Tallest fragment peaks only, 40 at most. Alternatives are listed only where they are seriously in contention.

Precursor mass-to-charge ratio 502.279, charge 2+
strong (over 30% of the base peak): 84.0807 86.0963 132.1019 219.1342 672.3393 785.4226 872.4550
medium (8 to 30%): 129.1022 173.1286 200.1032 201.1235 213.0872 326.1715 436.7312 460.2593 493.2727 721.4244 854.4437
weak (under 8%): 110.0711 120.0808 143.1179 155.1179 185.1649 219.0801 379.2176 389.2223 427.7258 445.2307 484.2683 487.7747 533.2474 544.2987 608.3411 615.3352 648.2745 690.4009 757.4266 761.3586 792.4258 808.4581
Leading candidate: KLM(+15.99)APDISL [99%]
Modified residues: oxidation on M3 | Formula: C44H78N10O14S | Intensity explained: 82% | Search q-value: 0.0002 | Protein: BCL2/adenovirus E1B 19 kDa protein-interacting protein 2 (BNIP2, Q12982) | Protein positions: 52-60 | Taxon: Homo sapiens | Order not shown by the fragments: K1-M3, P5-D6
Identified fragments: 86.0963 immonium L/I | 785.4226 b7 | 219.1342 y2 | 132.1019 y1 | 872.4550 b8 | 84.0807 immonium K-NH3 | 672.3393 b6 | 436.7312 b8++ | 460.2593 b4 | 854.4437 b8-H2O | 201.1235 y2-H2O | 213.0872 PD internal | 721.4244 b7-CH4SO | 493.2727 precursor-H2O++ | 326.1715 PDI internal | 389.2223 b3 | 427.7258 b8-H2O++ | 757.4266 a7 | 608.3411 b6-CH4SO | 219.0801 M(+15.99)A internal | 615.3352 y6 | 544.2987 y5 | 808.4581 b8-CH4SO

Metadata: Taxon: Homo sapiens. Recorded for this sample: run type: fraction series; strain: SK-N-MC expressing HLA-A*02:01; material: cells; health: Ewing sarcoma; treatment: interferon gamma; dose: 100 IU/mL; time: 24 h; extract: HLA class I peptides (bb7.2 immunoprecipitation); fraction: 4. Proteolytic digestion was not part of the sample preparation. Instrument = Orbitrap Fusion; fragmentation = HCD.